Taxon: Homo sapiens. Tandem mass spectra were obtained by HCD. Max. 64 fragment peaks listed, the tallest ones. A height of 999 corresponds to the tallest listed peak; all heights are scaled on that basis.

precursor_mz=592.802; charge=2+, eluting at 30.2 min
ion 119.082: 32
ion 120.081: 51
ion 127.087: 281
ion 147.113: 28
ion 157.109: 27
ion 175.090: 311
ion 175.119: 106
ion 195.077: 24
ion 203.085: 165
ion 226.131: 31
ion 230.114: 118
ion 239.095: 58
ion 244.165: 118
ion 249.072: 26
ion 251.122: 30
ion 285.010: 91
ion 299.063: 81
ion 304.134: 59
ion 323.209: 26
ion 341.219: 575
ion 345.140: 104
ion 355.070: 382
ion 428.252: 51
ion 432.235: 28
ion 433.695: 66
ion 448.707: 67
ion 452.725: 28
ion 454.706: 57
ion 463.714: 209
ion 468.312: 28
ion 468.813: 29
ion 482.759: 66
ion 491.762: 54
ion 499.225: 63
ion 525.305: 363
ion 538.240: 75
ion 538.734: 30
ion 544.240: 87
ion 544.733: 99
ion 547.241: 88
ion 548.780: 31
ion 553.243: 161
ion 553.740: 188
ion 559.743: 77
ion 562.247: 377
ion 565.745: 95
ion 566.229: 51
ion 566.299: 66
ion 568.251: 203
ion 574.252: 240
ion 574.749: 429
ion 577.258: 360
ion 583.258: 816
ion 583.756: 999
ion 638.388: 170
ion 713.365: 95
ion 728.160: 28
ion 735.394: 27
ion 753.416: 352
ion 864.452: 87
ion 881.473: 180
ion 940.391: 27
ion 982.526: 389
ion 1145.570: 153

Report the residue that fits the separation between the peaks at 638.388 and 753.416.
With a residue mass of 115.027, aspartate (D) matches the gap of 115.028.

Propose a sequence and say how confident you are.
  AMTQDLPSPPK 99%

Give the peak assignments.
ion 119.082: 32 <n/a>
ion 120.081: 51 <n/a>
ion 127.087: 281 <n/a>
ion 147.113: 28 <y1>
ion 157.109: 27 <n/a>
ion 175.090: 311 <a2>
ion 175.119: 106 <n/a>
ion 195.077: 24 <n/a>
ion 203.085: 165 <b2>
ion 226.131: 31 <n/a>
ion 230.114: 118 <n/a>
ion 239.095: 58 <n/a>
ion 244.165: 118 <y2>
ion 249.072: 26 <n/a>
ion 251.122: 30 <n/a>
ion 285.010: 91 <n/a>
ion 299.063: 81 <n/a>
ion 304.134: 59 <b3>
ion 323.209: 26 <y3-H2O>
ion 341.219: 575 <y3>
ion 345.140: 104 <int. TQD>
ion 355.070: 382 <n/a>
ion 428.252: 51 <y4>
ion 432.235: 28 <y8-H2O²⁺>
ion 433.695: 66 <n/a>
ion 448.707: 67 <n/a>
ion 452.725: 28 <n/a>
ion 454.706: 57 <n/a>
ion 463.714: 209 <n/a>
ion 468.312: 28 <n/a>
ion 468.813: 29 <n/a>
ion 482.759: 66 <y9-H2O²⁺>
ion 491.762: 54 <y9²⁺>
ion 499.225: 63 <n/a>
ion 525.305: 363 <y5>
ion 538.240: 75 <n/a>
ion 538.734: 30 <n/a>
ion 544.240: 87 <n/a>
ion 544.733: 99 <n/a>
ion 547.241: 88 <n/a>
ion 548.780: 31 <n/a>
ion 553.243: 161 <n/a>
ion 553.740: 188 <n/a>
ion 559.743: 77 <n/a>
ion 562.247: 377 <n/a>
ion 565.745: 95 <n/a>
ion 566.229: 51 <n/a>
ion 566.299: 66 <n/a>
ion 568.251: 203 <n/a>
ion 574.252: 240 <n/a>
ion 574.749: 429 <n/a>
ion 577.258: 360 <n/a>
ion 583.258: 816 <n/a>
ion 583.756: 999 <n/a>
ion 638.388: 170 <y6>
ion 713.365: 95 <n/a>
ion 728.160: 28 <n/a>
ion 735.394: 27 <n/a>
ion 753.416: 352 <y7>
ion 864.452: 87 <y8-NH3>
ion 881.473: 180 <y8>
ion 940.391: 27 <n/a>
ion 982.526: 389 <y9>
ion 1145.570: 153 <n/a>